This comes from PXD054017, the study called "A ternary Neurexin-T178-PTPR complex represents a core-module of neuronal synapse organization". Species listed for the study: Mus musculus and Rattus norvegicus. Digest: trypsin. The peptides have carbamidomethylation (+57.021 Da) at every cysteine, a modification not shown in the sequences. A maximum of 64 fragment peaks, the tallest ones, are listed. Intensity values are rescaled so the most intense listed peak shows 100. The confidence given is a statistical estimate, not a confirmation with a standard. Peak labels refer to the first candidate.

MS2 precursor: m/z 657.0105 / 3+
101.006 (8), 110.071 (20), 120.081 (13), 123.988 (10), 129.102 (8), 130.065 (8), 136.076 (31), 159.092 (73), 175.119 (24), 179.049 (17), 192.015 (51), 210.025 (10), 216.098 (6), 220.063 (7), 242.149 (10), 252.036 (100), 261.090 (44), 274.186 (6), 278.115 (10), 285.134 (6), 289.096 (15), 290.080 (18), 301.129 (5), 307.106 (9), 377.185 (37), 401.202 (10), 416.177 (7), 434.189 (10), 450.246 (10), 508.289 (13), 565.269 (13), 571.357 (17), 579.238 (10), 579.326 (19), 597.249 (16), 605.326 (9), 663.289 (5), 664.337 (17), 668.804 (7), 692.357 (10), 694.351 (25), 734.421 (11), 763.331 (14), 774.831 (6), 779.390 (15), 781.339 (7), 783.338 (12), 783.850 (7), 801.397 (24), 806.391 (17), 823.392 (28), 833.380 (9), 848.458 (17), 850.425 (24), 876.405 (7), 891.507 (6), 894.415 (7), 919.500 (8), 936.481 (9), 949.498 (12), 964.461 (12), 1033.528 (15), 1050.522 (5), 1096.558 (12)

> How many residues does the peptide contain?
Its length is 17 residues.

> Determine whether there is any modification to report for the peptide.
No modifications to list.

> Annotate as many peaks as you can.
136.08	imm(Y)
175.12	y1
242.15	internal AGI
508.29	y4
571.36	b5
579.33	y5
694.35	y6
734.42	b6
823.39	y7
848.46	b7
891.51	a8
919.50	b8
936.48	y8
1050.52	y9

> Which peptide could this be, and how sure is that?
SRLTIYNANIEDAGIYR (prob. 99%)

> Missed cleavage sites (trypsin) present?
Missed after R2; count 1.

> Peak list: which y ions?
y1, y4, y5, y6, y7, y8 and y9.

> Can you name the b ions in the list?
b5, b6, b7 and b8.

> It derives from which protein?
Neural cell adhesion molecule 2 (Ncam2, O35136, Mus musculus), residues 76 to 92; the same sequence is also encoded elsewhere (other genes: 1).